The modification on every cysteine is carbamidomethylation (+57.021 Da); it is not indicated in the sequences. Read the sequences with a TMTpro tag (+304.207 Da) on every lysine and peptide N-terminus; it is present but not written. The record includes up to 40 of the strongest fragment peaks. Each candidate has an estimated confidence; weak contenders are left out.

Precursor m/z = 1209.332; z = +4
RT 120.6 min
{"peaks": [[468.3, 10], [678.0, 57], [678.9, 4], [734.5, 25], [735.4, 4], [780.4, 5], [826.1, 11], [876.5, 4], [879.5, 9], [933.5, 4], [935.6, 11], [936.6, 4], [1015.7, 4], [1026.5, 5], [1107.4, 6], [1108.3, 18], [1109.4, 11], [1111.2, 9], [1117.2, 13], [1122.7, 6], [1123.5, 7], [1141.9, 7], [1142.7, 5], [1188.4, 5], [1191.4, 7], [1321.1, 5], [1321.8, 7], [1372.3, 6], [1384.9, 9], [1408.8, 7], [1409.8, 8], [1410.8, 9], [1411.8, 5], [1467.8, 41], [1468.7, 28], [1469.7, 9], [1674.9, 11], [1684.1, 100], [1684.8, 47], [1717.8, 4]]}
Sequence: SQEMVM[Oxidation]EQAIPPDSVETPTDSETDGSTPVADFDAPGTTQK picked at isotope +1 (tentative)
Measured neutral mass: 4833.299 Da (M+1 peak)
Peaks accounted for: 935.6 y6; 468.3 y6++; 826.1 y13++; 876.5 y14++; 1321.1 y23++; 1684.1 y30++; 780.4 b4; 879.5 b5; 1026.5 b6; 678.0 b9++; 1467.8 b10; 734.5 b10++; 1674.9 y30-H2O++; 936.6 y6 M+1; 1468.7 b10 M+1

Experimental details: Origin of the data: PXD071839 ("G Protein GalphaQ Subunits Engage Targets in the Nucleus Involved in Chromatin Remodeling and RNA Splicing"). The origin of the sample is Homo sapiens. Conditions of this sample: strain: HEK293A; material: cells; extract: streptavidin pulldown of biotinylated proteins; multiplexed conditions: Galphaq(Q209L)-TurboID, Galphaq(wild type)-TurboID, TurboID-CaaX control. Protein cleavage by trypsin. MS/MS on Orbitrap Fusion, fragmentation by CID. Fragments were measured at unit resolution, so match them within 0.5 m/z.